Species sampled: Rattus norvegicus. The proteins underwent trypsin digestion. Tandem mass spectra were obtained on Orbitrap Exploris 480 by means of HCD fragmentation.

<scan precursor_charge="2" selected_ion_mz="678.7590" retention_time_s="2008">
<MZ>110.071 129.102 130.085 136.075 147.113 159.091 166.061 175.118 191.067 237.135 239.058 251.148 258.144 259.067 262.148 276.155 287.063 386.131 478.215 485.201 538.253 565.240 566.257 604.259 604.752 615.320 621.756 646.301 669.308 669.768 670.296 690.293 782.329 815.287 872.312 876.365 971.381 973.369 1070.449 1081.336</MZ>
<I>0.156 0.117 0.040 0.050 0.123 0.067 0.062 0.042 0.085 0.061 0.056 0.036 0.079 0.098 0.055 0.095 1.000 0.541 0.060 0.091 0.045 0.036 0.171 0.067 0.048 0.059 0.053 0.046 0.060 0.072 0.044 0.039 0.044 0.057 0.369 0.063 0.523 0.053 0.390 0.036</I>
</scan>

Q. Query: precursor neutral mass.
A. 1355.503 Da. Working: subtract the proton mass 1.00728 from the m/z, then multiply by 2.

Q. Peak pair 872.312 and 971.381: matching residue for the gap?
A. They sit 99.069 apart, and that matches valine (V) (residue mass 99.068).

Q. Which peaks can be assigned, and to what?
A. y(1) +K at 147.11, y(2) +E at 276.16, y(4) +SD at 478.22, y(7) +TC(mmts)S at 815.29, y(8) +G at 872.31, y(9) +V at 971.38, y(10) +V at 1070.45, y(11)²⁺ +H at 604.26, b(2) +C(mmts)H at 287.06, b(3) +V at 386.13, b(4) +V at 485.20, y(1)-H2O at 129.10, y(1)-NH3 at 130.09, y(2)-H2O at 258.14, a(2) at 259.07, internal-HV at 237.14, imm. H at 110.07

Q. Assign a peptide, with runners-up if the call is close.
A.
- C(mmts)HVVGTC(mmts)SSDEK [almost certain, 99%]